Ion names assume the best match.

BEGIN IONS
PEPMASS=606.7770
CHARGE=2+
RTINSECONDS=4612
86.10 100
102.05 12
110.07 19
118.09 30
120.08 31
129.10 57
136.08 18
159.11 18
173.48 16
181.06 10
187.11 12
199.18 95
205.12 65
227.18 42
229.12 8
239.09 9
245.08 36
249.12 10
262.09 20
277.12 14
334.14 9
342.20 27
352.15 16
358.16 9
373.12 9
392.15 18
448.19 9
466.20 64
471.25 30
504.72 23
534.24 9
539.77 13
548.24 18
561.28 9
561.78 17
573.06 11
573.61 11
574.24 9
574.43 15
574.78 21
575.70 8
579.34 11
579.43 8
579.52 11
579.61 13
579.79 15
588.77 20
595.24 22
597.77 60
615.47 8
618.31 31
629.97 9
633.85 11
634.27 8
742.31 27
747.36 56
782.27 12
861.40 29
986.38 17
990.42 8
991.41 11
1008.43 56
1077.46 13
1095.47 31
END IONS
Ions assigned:
mz,ion
118.09,y(1) +V
205.12,y(2) +S
352.15,y(3) +M(ox)
466.20,y(4) +N
595.24,y(5) +E
742.31,y(6) +F
986.38,y(8) +DE
227.18,b(2) +LL
342.20,b(3) +D
471.25,b(4) +E
618.31,b(5) +F
747.36,b(6) +E
861.40,b(7) +N
1008.43,b(8) +M(ox)
1095.47,b(9) +S
187.11,y(2)-H2O
334.14,y(3)-H2O
448.19,y(4)-H2O
990.42,b(8)-H2O
991.41,b(8)-NH3
1077.46,b(9)-H2O
199.18,a(2)
574.78,precursor-CH4SO^2
597.77,precursor-H2O^2
229.12,internal-LD
245.08,internal-DE
249.12,internal-EF-CO
262.09,internal-NM(ox)
277.12,internal-EF
358.16,internal-LDE
392.15,internal-DEF
86.10,Imm-L/I
102.05,Imm-E
120.08,Imm-F
Top hit: LLDEFENM(ox)SV, probability 0.99
PTMs: oxidation on M8
Chemical formula: C52H81N11O20S
Calculated mass: 1211.5380 Da
Share of listed intensity explained: 71%
Bonds covered: 8 of 9
Protein match: Serine/threonine-protein kinase PAK 4 (PAK4, O96013)
Protein positions: 85-94
Taxon: Homo sapiens

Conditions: Sample origin: Homo sapiens. The sample: run type: fraction series; strain: SK-N-MC expressing HLA-A*02:01; material: cells; health: Ewing sarcoma; treatment: interferon gamma; dose: 100 IU/mL; time: 24 h; extract: HLA class I peptides (bb7.2 immunoprecipitation); fraction: 6. Protease: none. The mass spectrometer used was Orbitrap Fusion, with HCD as the fragmentation method.